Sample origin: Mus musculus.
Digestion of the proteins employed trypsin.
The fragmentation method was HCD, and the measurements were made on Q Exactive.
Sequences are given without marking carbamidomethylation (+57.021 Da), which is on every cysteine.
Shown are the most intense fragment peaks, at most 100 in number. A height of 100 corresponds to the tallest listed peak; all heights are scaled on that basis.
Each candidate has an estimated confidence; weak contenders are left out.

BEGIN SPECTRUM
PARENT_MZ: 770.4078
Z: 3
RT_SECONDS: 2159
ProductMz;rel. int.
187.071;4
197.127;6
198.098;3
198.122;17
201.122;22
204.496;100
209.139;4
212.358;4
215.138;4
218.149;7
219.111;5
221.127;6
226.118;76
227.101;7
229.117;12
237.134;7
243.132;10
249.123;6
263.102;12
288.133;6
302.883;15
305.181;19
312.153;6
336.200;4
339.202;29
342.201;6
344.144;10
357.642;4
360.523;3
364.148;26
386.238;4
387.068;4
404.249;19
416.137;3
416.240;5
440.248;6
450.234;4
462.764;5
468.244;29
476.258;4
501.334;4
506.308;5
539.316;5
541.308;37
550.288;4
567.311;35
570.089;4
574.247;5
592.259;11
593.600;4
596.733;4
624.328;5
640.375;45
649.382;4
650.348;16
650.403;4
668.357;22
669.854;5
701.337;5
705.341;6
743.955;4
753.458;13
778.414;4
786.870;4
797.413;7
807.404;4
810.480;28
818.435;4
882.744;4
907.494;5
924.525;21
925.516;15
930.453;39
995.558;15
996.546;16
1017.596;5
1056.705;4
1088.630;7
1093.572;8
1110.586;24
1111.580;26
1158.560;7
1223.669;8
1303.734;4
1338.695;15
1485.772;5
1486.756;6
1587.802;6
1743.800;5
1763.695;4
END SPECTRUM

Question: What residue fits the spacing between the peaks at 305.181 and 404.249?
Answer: The residue mass of valine (V) is 99.068, which matches the gap of 99.068.

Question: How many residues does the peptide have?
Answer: It has 22 residues.

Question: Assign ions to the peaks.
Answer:
218.149 → y2 +AK
305.181 → y3 +S
404.249 → y4 +V
541.308 → y5 +H
640.375 → y6 +V
753.458 → y7 +I
810.480 → y8 +G
924.525 → y9 +N
462.764 → y9++
995.558 → y10 +A
1110.586 → y11 +D
1223.669 → y12 +I
1338.695 → y13 +D
669.854 → y13++
1485.772 → y14 +F
624.328 → b6
201.122 → y2-NH3
386.238 → y4-H2O
907.494 → y9-NH3
336.200 → VHV internal
339.202 → PQI internal
342.201 → IEV internal
344.144 → DID internal
364.148 → TFD internal
468.244 → PQIE internal
567.311 → PQIEV internal
668.357 → PQIEVT internal
1111.580 → y11 iso1

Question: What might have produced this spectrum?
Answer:
* GVPQIEVTFDIDANGIVHVSAK, 99%

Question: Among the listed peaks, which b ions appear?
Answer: b6.

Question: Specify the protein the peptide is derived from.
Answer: Stress-70 protein, mitochondrial (Hspa9, P38647), residues 514 to 535.

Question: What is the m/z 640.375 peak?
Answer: m/z 640.375, ion y6, the last 6 residues (VHVSAK), charge 1+.